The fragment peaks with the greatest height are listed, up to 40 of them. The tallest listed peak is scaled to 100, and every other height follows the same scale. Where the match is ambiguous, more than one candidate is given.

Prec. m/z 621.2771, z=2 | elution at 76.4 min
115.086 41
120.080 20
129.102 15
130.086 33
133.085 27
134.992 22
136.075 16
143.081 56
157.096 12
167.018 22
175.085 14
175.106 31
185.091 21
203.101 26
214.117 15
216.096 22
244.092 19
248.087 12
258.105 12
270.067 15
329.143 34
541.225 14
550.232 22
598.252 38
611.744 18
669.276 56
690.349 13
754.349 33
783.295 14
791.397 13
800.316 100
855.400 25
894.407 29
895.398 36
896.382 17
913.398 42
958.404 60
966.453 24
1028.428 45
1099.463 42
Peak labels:
* 270.067 = y2 +ND[Cation:Na]
* 669.276 = y6
* 800.316 = y7 +M
* 913.398 = y8 +I
* 1028.428 = y9 +D
* 1099.463 = y10 +A
* 143.081 = b2 +AA
* 214.117 = b3 +A
* 329.143 = b4 +D
* 783.295 = y7-NH3
* 855.400 = b9-H2O
* 115.086 = a2
* 258.105 = int. AAD
First choice: AAADIMATQVND and a sodium ion in place of a proton (+21.982 Da), position not fixed by the fragments (0.90)
Protein: Lipopolysaccharide biosynthesis protein, putative (VC_0225, Q9KVC1)
Location: 346-357
Organism: Vibrio cholerae

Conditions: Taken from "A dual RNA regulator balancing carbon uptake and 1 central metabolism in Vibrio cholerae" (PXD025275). Sample source (organism): Vibrio cholerae O1 biovar El Tor str. N16961. Digestion: trypsin. Instrument used: Q Exactive Plus. Fragmentation used: HCD.